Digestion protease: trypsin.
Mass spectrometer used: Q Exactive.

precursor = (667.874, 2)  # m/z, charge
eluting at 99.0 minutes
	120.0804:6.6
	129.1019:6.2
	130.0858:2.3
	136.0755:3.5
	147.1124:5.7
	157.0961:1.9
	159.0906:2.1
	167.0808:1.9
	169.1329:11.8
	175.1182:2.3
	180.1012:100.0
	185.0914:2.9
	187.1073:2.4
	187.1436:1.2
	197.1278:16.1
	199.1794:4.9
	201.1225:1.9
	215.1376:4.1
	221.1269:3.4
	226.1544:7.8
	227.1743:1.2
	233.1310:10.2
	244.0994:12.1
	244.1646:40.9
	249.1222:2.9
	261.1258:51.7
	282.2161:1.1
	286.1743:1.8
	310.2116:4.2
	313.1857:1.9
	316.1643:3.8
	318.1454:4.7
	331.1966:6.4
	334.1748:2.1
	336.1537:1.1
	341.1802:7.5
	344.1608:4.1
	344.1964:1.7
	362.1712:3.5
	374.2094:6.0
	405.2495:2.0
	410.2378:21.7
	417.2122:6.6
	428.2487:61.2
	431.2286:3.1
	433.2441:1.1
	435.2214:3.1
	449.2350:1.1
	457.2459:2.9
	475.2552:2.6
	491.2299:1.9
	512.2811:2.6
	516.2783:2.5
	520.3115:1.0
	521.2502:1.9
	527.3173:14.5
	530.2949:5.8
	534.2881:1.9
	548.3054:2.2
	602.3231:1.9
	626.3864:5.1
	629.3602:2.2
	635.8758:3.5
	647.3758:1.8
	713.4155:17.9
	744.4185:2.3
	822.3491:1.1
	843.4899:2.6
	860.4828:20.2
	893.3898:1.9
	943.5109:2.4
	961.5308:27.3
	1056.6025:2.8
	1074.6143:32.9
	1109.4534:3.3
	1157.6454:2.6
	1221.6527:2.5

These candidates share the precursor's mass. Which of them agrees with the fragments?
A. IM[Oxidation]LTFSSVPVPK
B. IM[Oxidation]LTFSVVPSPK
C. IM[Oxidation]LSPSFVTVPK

Which one? B, IM[Oxidation]LTFSVVPSPK. The number of matched b and y ions is 11 for A, 14 for B and 7 for C.

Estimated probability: 99%
Explained peaks: 147.1124 y1; 244.1646 y2; 331.1966 y3; 428.2487 y4; 527.3173 y5; 626.3864 y6; 713.4155 y7; 860.4828 y8; 961.5308 y9; 1074.6143 y10; 1221.6527 y11; 261.1258 b2; 374.2094 b3; 475.2552 b4; 129.1019 y1-H2O; 130.0858 y1-NH3; 226.1544 y2-H2O; 313.1857 y3-H2O; 410.2378 y4-H2O; 1056.6025 y10-H2O; 1157.6454 y11-CH4SO; 602.3231 y11-H2O^2; 197.1278 b2-CH4SO; 310.2116 b3-CH4SO; 457.2459 b4-H2O; 843.4899 b8-CH4SO; 233.1310 a2; 635.8758 precursor-CH4SO^2; 157.0961 int PS-CO; 167.0808 int PS-H2O; 185.0914 int PS; 187.1073 int SV; 187.1436 int LT-CO; 215.1376 int LT; 221.1269 int TF-CO; 249.1222 int TF; 286.1743 int SVV; 316.1643 int FSV-H2O; 318.1454 int TFS-H2O; 334.1748 int FSV; 336.1537 int TFS; 344.1608 int M[Oxidation]LT-H2O; 362.1712 int M[Oxidation]LT; 433.2441 int FSVV; 435.2214 int TFSV; 449.2350 int LTFS; 120.0804 imm(F)